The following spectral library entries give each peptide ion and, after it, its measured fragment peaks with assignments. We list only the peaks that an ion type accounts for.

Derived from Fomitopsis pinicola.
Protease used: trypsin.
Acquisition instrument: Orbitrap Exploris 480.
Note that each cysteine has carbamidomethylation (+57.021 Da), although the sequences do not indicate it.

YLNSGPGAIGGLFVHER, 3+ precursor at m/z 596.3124
120.081[13] imm. F
136.076[100] imm. Y
143.118[10] IG-CO internal
155.082[8] GP internal
158.092[45] y1-NH3
171.114[12] IG internal
175.119[16] y1
226.118[7] PGA internal
228.134[10] LN internal
249.160[61] a2
277.155[16] b2
283.141[8] GPGA internal
304.162[8] y2
441.223[15] y3
540.294[10] y4
626.840[14] y12^2
627.345[15] y12^2 isotope
655.362[8] y13^2
687.358[21] y5
857.465[13] y7
897.458[7] y8-NH3
914.480[69] y8
1027.561[25] y9
1098.609[6] y10
1155.637[12] y11
Match probability: 0.99

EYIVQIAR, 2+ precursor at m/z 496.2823
136.076[31] imm. Y
158.092[11] y1-NH3
175.119[23] y1
185.165[12] IV-CO internal
213.160[4] IV internal
214.157[3] QI-CO internal
228.135[10] VQ internal
229.130[5] y2-NH3
242.151[2] QI internal
246.156[16] y2
249.160[7] YI-CO internal
265.118[67] a2
275.103[10] b2-H2O
277.154[3] YI internal
293.113[25] b2
293.687[2] y5^2
341.219[7] IVQ internal
342.216[5] y3-NH3
359.240[28] y3
376.226[1] YIV internal
388.187[10] b3-H2O
406.198[4] b3
469.291[7] y4-H2O
470.274[9] y4-NH3
487.299[67] y4
569.340[4] y5-NH3
586.367[100] y5
699.450[58] y6
862.516[4] y7
Match probability: 0.99

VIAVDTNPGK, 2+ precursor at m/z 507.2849
129.102[17] y1-H2O
130.086[7] y1-NH3
143.118[8] AV-CO internal
147.113[12] y1
171.113[6] AV internal
185.165[100] a2
186.126[3] y2-H2O
204.135[4] y2
213.160[35] b2
283.178[5] y3-H2O
284.197[11] b3
286.140[4] AVD internal
301.187[55] y3
398.203[3] y4-NH3
415.231[5] y4
516.277[12] y5
613.299[3] y6-H2O
631.302[18] y6
730.372[15] y7
783.404[2] y8-H2O
801.409[63] y8
Match probability: 0.99

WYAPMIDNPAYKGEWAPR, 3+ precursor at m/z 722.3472
136.076[38] imm. Y
159.092[82] imm. W
175.118[20] y1
283.142[19] NPA internal
322.155[100] a2
350.151[51] b2
421.190[24] b3
529.289[19] y4
587.807[20] y10^2
641.301[20] y5-NH3
715.360[48] y6
758.868[27] y13^2
843.445[26] y7
872.938[36] y15^2
908.446[38] y16^2
1059.520[28] y9-H2O
1077.537[42] y9
1174.606[72] y10
1288.649[51] y11
Match probability: 0.99